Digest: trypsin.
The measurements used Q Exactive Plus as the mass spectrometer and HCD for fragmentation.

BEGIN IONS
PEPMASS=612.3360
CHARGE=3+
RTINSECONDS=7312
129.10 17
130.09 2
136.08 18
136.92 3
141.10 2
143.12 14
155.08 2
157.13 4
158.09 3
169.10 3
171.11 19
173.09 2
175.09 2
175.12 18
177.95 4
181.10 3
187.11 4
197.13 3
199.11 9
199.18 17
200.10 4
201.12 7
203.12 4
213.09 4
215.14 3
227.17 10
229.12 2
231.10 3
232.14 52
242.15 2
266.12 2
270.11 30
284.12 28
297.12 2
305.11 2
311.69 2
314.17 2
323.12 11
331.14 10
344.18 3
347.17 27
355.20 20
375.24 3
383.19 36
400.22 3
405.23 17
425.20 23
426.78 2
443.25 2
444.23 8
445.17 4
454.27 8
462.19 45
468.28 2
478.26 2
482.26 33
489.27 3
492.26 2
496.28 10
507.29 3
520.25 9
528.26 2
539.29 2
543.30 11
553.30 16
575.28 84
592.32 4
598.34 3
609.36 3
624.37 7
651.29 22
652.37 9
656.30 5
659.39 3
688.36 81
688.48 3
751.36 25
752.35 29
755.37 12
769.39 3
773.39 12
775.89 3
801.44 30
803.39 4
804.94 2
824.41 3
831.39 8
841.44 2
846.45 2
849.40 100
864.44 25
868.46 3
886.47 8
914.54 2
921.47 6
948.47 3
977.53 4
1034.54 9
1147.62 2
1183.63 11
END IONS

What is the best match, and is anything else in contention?
GLPADVVPGDILLLDDGR - very strong

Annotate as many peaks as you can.
175.12 -> y1; 232.14 -> y2; 347.17 -> y3; 462.19 -> y4; 575.28 -> y5; 688.36 -> y6; 801.44 -> y7; 914.54 -> y8; 1183.63 -> y11; 592.32 -> y11++; 171.11 -> b2; 553.30 -> b6; 652.37 -> b7; 921.47 -> b10; 1034.54 -> b11; 158.09 -> y1-NH3; 445.17 -> y4-NH3; 143.12 -> a2; 624.37 -> a7; 270.11 -> internal-PGD; 284.12 -> internal-PAD; 314.17 -> internal-DVV; 383.19 -> internal-PADV; 482.26 -> internal-PADVV; 496.28 -> internal-PGDIL; 609.36 -> internal-PGDILL